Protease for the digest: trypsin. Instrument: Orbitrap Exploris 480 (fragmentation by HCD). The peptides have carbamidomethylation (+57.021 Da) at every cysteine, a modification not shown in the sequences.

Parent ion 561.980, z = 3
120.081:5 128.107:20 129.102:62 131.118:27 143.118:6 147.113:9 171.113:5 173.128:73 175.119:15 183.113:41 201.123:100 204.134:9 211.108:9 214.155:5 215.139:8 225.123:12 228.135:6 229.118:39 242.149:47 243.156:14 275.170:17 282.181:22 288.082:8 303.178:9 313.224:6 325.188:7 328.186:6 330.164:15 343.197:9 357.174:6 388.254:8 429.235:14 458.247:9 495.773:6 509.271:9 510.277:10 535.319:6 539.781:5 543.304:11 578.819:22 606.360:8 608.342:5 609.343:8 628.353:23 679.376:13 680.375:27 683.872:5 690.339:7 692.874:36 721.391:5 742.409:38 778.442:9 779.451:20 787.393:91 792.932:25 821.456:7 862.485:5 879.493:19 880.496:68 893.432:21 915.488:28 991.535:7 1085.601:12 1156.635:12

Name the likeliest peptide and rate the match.
VTVEVAGIKPETGVER (high)

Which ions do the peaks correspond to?
143.118  internal VA-CO
171.113  internal VA
173.128  a(2)
175.119  y(1)
183.113  b(2)-H2O
201.123  b(2)
211.108  internal VE-H2O
228.135  internal VAG
229.118  internal VE
282.181  b(3)-H2O
328.186  internal VEV
330.164  internal TVE
357.174  internal EVAG
429.235  b(4)
458.247  y(8)++
543.304  y(10)++
578.819  y(11)++
628.353  y(12)++
683.872  y(13)-H2O++
690.339  y(6)
692.874  y(13)++
742.409  y(14)++
787.393  y(7)
792.932  y(15)++
915.488  y(8)
1085.601  y(10)
1156.635  y(11)
Looks chimeric with: LQTVAVTNFK [z=2] - y(1) 147.113, b(2) 242.149, b(3) 343.197, y(4) 509.271, y(5) 608.342, y(6) 679.376, y(7) 778.442, y(8) 879.493